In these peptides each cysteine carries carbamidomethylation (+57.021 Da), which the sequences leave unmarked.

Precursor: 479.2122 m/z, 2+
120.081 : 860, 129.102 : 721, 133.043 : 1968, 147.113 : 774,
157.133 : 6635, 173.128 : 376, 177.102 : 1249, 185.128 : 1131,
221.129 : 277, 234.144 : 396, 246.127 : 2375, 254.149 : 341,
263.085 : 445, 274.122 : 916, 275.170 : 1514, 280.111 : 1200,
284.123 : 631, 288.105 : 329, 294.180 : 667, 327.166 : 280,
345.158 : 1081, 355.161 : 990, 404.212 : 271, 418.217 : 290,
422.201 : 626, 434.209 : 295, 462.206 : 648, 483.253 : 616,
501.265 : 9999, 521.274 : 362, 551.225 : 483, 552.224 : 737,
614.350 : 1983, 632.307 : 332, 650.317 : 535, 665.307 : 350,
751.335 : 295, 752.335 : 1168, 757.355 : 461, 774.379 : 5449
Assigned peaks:
  147.113 y(1)
  234.144 y(2)
  422.201 y(4)
  521.274 y(5)
  650.317 y(6)
  129.102 y(1)-H2O
  632.307 y(6)-H2O
  133.043 a(1)
  280.111 a(2)
  120.081 Imm-F
Assignment: CFEVGMSK (confidence 0.90)
Modified residues: only the fixed ones; Monoisotopic mass: 956.4096 Da; Explained intensity: 16%; Measured neutral mass: 956.410 Da; Residues the ladder does not order: C1-F2, G5-M6

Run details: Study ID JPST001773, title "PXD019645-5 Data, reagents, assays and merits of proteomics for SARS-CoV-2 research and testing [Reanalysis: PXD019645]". The protein sample was treated with trypsin for digestion. MS used: Orbitrap Fusion Lumos.